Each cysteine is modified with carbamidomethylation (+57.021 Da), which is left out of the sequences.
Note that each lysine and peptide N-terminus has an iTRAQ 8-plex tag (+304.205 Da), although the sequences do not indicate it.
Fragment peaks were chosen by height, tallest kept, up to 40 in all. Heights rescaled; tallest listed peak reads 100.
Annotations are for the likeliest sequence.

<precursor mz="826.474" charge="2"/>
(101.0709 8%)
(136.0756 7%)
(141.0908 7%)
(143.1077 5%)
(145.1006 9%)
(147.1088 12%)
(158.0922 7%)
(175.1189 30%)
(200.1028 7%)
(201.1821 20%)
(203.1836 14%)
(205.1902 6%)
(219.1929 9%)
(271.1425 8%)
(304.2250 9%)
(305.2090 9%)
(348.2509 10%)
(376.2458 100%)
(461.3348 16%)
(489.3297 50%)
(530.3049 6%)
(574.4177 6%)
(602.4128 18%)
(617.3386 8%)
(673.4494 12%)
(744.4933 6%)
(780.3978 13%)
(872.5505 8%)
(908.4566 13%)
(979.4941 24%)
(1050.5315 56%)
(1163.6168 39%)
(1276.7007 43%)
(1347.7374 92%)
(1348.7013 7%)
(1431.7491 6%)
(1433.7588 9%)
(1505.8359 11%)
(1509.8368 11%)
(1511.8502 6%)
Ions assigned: 101.0709: Imm-Q, 136.0756: Imm-Y, 158.0922: y1-NH3, 175.1189: y1, 200.1028: internal AQ, 348.2509: a1, 376.2458: b1, 461.3348: a2, 489.3297: b2, 530.3049: y5, 574.4177: a3, 602.4128: b3, 617.3386: y6, 673.4494: b4, 744.4933: b5, 780.3978: y7, 872.5505: b6, 908.4566: y8, 979.4941: y9, 1050.5315: y10, 1163.6168: y11, 1276.7007: y12
Proposed sequence: ALIAAQYSGAQVR
P(correct): 0.99
PTMs: only the fixed ones; Molecular formula: C66[13C]7H122N21[15N]O21; Calculated mass: 1650.9360 Da; Share of listed intensity explained: 66%; Observed mass: 1650.933 Da

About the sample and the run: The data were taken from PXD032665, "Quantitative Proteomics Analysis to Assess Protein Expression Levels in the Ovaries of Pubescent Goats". The biological source of the sample is Capra hircus. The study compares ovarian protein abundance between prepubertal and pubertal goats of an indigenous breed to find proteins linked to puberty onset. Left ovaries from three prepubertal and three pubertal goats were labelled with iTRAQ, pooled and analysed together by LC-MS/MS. Experimental condition: strain: Anhui white goat; material: ovary; itraq mix: prepubertal and pubertal ovaries. Enzyme: trypsin. The mass spectrometer used for acquisition was Q Exactive HF.